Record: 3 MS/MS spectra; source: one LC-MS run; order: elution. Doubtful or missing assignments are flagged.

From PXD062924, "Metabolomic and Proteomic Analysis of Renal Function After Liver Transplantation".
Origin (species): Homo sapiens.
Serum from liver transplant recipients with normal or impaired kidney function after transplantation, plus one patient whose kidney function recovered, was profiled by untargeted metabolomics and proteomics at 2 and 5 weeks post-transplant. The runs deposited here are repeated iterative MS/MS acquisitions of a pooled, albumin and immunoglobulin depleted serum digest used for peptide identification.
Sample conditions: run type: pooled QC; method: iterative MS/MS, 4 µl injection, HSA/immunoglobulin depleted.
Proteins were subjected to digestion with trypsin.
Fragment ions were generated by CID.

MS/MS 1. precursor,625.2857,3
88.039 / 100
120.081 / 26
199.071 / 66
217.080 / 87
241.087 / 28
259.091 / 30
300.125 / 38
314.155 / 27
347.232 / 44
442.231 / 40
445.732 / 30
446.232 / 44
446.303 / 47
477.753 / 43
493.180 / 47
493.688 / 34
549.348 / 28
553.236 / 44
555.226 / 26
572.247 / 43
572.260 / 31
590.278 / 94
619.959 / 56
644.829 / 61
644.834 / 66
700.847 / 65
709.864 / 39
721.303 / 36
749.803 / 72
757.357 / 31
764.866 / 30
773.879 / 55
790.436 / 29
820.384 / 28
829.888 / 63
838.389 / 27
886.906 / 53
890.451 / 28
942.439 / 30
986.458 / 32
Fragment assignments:
347.232 y3 +TVK
790.436 y7
644.829 y11 2+
773.879 y13 2+ +EE
838.389 y14 2+ +E
199.071 b2 +DT(-18.01)
493.180 b8 2+
700.847 y12-NH3 2+
764.866 y13-H2O 2+
829.888 y14-NH3 2+
88.039 a1
300.125 a3
442.231 internal-VDQV
120.081 imm. F
Interpretation: DT(-18.01)EEEDFHVDQVTTVK
Posterior probability: 0.15
Could also be: D(-18.01)TEEEDFHVDQVTTVK - 0.05; DTE(-18.01)EEDFHVDQVTTVK - 0.05; DTEE(-18.01)EDFHVDQVTTVK - 0.05

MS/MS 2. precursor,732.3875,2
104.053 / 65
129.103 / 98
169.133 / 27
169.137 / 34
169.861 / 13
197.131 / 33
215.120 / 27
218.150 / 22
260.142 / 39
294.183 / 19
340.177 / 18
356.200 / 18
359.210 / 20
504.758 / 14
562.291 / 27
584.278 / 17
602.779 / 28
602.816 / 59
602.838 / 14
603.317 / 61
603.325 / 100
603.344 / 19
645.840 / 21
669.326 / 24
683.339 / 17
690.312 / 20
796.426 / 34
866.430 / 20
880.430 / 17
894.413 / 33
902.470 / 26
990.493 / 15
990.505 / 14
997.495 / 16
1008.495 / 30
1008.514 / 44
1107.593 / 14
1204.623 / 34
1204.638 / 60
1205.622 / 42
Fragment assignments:
294.183 y2 +FK
562.291 y5 +PGN
1008.514 y9
504.758 y9 2+
1107.593 y10 +V
1204.638 y11 +P
602.816 y11 2+
260.142 b2 +MK
690.312 b6
902.470 b8 +LV
129.103 y1-H2O
990.505 y9-H2O
104.053 imm. M
603.317 y11 2+ isotope
Interpretation: MKPVPDLVPGNFK plus a sodium ion in place of a proton (+21.982 Da), site not determined
Posterior probability: 0.90

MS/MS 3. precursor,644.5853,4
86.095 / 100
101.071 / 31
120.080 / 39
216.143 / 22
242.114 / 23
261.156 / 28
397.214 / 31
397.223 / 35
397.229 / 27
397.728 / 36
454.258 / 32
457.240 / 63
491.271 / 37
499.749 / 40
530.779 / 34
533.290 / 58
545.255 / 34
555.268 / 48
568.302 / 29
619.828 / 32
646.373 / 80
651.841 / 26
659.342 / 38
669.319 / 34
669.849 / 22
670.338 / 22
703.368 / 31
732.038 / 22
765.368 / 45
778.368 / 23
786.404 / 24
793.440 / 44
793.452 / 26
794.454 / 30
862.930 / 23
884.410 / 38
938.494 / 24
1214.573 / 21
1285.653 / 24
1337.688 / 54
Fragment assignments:
533.290 y5
646.373 y6 +L
793.440 y7 +F
397.229 y7 2+
568.302 y11 2+
1337.688 y13 +TT
457.240 b4
669.319 b6 +PD
884.410 b8 +SQ
530.779 y10-H2O 2+
86.095 imm. L/I
101.071 imm. Q
120.080 imm. F
Interpretation: TLNQPDSQLQLTTGN(+0.98)GLFLSEGLK
Posterior probability: 0.80